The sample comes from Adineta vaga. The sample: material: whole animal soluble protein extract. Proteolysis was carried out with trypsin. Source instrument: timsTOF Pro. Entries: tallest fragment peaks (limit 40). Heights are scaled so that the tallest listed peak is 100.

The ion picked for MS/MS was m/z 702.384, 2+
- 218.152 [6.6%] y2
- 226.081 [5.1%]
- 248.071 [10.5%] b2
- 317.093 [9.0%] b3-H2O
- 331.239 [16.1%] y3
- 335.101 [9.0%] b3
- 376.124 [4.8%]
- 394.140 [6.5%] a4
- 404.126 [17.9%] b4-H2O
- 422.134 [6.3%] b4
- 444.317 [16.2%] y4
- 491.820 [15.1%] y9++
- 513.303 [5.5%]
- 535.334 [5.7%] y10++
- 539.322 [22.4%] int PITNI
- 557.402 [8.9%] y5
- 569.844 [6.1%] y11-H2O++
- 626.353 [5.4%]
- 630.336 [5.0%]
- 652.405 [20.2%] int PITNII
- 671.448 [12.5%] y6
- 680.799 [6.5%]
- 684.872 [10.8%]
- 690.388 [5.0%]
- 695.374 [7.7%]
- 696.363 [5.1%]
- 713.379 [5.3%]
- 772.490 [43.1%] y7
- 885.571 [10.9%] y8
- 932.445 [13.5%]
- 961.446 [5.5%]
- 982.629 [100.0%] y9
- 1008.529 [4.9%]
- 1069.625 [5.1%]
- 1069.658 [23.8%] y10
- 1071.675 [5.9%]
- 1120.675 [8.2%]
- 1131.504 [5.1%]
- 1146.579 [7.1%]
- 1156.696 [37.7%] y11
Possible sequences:
1. SC(+57.02)SSPITNIILAK	secure
PTMs: carbamidomethylation on C2
Formula: C60H106N16O20S
Bonds covered: 10 of 12
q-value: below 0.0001
Residues whose order the peaks leave open: S1-C2, A12-K13